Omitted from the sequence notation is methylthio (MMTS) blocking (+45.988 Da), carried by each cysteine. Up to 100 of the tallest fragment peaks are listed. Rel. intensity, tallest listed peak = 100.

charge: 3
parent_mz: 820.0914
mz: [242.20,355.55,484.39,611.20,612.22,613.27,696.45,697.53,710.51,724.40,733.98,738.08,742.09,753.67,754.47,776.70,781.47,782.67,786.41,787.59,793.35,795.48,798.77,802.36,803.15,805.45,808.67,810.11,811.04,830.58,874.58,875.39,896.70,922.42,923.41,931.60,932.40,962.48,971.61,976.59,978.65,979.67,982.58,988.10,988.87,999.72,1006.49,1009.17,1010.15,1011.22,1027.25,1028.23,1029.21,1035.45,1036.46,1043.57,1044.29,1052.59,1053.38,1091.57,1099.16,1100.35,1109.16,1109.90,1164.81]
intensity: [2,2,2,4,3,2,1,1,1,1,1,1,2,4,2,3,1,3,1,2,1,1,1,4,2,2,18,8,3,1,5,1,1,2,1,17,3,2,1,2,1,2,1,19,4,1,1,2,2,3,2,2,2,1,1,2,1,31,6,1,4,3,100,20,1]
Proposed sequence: LQLELNELSEEIAAIKEASDDK (0.90)
Modified residues: none; Elemental formula: C105H176N26O41; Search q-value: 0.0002; Source protein: Dynactin subunit 2 (BEMITA_LOCUS3487, A0A9P0F052); Neutral mass: 2457.252 Da; Residues the ladder does not order: S9-A13, A14-D20, D21-K22
What each peak is: [(1109.16, "y20^2+"), (1052.59, "y19^2+"), (988.10, "y18^2+"), (931.60, "y17^2+"), (810.11, "y15^2+"), (874.58, "y16^2+"), (753.67, "y14^2+"), (1099.16, "b20^2+"), (782.67, "y21^3+"), (922.42, "y17-H2O^2+"), (742.09, "b13^2+"), (242.20, "b2"), (1043.57, "y19-H2O^2+")]

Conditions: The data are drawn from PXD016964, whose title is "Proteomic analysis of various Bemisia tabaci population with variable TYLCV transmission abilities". Organism of origin: Bemisia tabaci. Recorded for this sample: material: whole adult insects; medium: cotton seedlings. Cleavage enzyme: trypsin. Acquisition was done on LTQ Orbitrap Velos. Fragment tolerance: 0.5 m/z.